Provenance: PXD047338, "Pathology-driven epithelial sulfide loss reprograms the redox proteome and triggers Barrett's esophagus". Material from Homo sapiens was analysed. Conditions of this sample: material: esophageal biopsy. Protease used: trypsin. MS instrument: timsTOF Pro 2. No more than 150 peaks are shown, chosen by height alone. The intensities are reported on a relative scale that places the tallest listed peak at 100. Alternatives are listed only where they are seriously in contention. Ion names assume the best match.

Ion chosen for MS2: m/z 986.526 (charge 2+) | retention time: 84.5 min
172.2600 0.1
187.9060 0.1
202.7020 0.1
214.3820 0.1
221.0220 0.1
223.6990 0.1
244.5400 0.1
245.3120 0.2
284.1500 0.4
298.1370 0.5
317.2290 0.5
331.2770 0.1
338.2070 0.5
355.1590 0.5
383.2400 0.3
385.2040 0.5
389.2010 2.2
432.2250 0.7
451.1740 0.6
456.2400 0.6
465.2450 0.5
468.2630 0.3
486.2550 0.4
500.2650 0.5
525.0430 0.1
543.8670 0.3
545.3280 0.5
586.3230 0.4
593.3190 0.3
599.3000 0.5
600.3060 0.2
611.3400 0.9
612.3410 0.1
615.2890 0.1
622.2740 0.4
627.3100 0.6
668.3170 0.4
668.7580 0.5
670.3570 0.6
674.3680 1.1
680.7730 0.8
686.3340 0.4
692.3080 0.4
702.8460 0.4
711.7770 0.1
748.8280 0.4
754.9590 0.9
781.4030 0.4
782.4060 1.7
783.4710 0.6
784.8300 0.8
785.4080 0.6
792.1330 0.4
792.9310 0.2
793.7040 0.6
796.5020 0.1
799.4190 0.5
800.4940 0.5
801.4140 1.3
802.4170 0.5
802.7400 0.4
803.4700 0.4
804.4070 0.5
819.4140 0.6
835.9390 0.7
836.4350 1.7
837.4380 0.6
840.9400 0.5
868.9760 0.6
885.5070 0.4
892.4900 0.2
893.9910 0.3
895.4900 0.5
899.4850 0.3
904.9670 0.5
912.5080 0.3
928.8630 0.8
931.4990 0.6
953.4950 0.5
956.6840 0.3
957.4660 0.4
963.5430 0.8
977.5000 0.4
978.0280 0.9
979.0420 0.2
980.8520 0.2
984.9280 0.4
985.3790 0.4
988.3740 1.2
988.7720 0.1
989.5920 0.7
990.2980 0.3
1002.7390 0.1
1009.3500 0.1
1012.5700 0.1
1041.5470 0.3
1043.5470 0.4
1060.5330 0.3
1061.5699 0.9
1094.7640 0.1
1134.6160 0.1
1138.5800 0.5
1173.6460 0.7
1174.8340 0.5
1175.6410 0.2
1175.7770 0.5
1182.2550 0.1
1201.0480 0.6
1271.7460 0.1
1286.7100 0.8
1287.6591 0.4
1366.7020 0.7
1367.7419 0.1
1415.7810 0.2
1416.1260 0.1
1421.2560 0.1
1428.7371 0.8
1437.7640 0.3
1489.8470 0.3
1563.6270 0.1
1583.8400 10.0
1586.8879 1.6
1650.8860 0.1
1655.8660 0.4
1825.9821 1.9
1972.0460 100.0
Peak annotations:
mz,ion
545.3280,y5
674.3680,y6
931.4990,y8
1060.5330,y9
1173.6460,y10
1286.7100,y11
1415.7810,y12
1583.8400,y14
835.9390,y15^2
892.4900,y16^2
389.2010,b4
486.2550,b5
686.3340,b7
799.4190,b8
912.5080,b9
1041.5470,b10
1655.8660,b15
668.3170,b7-H2O
781.4030,b8-H2O
819.4140,b15-H2O^2
904.9670,b17-NH3^2
978.0280,precursor-NH3^2
1972.0460,precursor
Top candidate: TSLSPAEILEEKEVEVAK
How sure: 0.60
Alternative assignments: something unlisted (0.40)
Neutral mass: 1971.037 Da